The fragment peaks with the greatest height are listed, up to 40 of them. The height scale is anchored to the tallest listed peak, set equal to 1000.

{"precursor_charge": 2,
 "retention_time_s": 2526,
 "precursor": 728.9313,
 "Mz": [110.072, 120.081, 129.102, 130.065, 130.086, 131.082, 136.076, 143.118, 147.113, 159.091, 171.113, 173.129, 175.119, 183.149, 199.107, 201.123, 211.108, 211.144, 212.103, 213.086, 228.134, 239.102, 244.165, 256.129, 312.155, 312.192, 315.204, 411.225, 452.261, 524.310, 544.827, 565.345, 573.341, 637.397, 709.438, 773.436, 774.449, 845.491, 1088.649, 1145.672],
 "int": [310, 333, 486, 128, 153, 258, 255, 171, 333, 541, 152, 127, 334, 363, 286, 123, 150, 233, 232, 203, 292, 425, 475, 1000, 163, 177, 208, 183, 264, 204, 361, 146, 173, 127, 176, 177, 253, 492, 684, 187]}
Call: (+57.02)-TPLPDVVIIHAPK (confidence 0.25) or TPLPD(+57.02)VVIIHAPK (confidence 0.05) or something else (confidence 0.70)
The site of the modification is ambiguous.
Observed mass: 1455.848 Da
Peaks accounted for under the best match: 147.113 y1, 244.165 y2, 315.204 y3, 452.261 y4, 565.345 y5, 1088.649 y10, 544.827 y10++, 256.129 b2, 129.102 y1-H2O, 130.086 y1-NH3, 131.082 a1, 228.134 a2, 312.155 internal PDV, 411.225 internal PDVV, 524.310 internal PDVVI, 110.072 imm H

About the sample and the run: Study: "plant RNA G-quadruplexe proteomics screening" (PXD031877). Derived from Arabidopsis thaliana. Recorded for this sample: material: 7-day-old seedling lysate. Cleavage enzyme: trypsin. MS/MS acquired on Q Exactive HF-X.